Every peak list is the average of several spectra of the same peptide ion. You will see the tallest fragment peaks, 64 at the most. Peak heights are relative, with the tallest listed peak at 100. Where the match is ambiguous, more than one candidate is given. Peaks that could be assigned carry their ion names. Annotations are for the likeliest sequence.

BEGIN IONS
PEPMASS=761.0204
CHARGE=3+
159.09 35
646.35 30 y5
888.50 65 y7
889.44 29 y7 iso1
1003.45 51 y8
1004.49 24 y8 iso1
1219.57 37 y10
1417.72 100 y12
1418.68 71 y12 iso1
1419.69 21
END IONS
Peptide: GDFADEASAPTESDIEETLKR [very likely]
Order not shown by the fragments: G1-A9, P10-T11, E12-S13, I15-E16, E17-R21

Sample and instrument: Organism(s): Zea mays. The experiment used HCD for fragmentation. Expect fragment mass errors of up to 0.5 m/z.